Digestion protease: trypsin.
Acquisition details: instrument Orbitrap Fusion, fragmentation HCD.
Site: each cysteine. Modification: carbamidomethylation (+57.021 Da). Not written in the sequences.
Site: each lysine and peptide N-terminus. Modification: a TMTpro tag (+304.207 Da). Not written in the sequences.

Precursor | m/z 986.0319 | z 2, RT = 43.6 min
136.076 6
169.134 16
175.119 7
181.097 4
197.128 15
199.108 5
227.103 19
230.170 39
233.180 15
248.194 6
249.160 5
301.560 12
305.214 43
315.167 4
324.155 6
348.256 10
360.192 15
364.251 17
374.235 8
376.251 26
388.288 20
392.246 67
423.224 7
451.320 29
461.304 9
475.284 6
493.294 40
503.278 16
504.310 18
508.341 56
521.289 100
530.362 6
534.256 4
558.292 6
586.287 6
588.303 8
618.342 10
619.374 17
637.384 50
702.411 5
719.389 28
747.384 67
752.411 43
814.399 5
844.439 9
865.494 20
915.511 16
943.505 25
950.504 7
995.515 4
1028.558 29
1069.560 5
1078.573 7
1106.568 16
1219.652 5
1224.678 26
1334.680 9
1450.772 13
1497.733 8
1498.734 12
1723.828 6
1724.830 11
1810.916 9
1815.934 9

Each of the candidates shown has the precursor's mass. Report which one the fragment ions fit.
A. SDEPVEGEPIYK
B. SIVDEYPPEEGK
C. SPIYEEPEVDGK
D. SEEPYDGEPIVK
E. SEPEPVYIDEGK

SEPEPVYIDEGK, labeled E. Ion matches (b and y): 2 for A, 5 for B, 3 for C, 6 for D and 17 for E.

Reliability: 0.99
Peak assignments:
* 451.32 = y1
* 508.34 = y2
* 637.38 = y3
* 752.41 = y4
* 865.49 = y5
* 1028.56 = y6
* 1224.68 = y8
* 1450.77 = y10
* 392.25 = b1
* 521.29 = b2
* 618.34 = b3
* 747.38 = b4
* 844.44 = b5
* 943.51 = b6
* 1106.57 = b7
* 1219.65 = b8
* 1334.68 = b9
* 619.37 = y3-H2O
* 503.28 = b2-H2O
* 364.25 = a1
* 493.29 = a2
* 719.39 = a4
* 915.51 = a6
* 1078.57 = a7
* 169.13 = PV-CO internal
* 197.13 = PV internal
* 199.11 = EP-CO internal
* 227.10 = EP internal
* 324.16 = PEP internal
* 360.19 = PVY internal
* 423.22 = PEPV internal
* 586.29 = PEPVY internal
* 588.30 = PVYID internal
* 136.08 = immonium Y
* 305.21 = tag ion